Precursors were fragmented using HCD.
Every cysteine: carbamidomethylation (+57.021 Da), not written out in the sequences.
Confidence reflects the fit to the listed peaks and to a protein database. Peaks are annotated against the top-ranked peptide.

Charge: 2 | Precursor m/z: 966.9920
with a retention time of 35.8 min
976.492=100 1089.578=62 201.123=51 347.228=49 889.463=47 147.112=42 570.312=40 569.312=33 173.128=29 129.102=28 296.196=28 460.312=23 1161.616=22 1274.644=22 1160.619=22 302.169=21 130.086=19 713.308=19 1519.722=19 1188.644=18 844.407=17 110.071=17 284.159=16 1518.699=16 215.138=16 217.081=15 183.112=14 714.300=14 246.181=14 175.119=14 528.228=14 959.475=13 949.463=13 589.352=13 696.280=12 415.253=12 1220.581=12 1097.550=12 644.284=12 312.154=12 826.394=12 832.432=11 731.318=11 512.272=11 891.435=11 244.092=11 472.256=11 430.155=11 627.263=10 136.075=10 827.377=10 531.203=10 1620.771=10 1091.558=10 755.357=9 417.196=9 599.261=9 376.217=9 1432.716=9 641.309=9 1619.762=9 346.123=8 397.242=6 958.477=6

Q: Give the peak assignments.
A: 147.112: y1 +K | 246.181: y2 +V | 347.228: y3 +T | 460.312: y4 +L | 589.352: y5 +E | 832.432: y7 +NE | 889.463: y8 +G | 976.492: y9 +S | 1089.578: y10 +L | 1160.619: y11 +A | 1274.644: y12 +N | 1518.699: y14 +DE | 1619.762: y15 +T | 201.123: b2 +IS | 415.253: b4 +LT | 844.407: b8 | 129.102: y1-H2O | 130.086: y1-NH3 | 959.475: y9-NH3 | 183.112: b2-H2O | 296.196: b3-H2O | 397.242: b4-H2O | 512.272: b5-H2O | 641.309: b6-H2O | 755.357: b7-H2O | 826.394: b8-H2O | 827.377: b8-NH3 | 173.128: a2 | 958.477: parent-NH3++ | 215.138: int. LT | 217.081: int. TD | 244.092: int. EN | 284.159: int. SLT-H2O | 302.169: int. SLT | 346.123: int. TDE | 417.196: int. SLTD | 430.155: int. DENA | 1161.616: y11 iso1 | 1620.771: y15 iso1

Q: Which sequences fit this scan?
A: ISLTDENALSGNEELTVK [confident, 99%]

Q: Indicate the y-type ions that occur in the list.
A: y1, y2, y3, y4, y5, y7, y8, y9, y10, y11, y12, y14 and y15.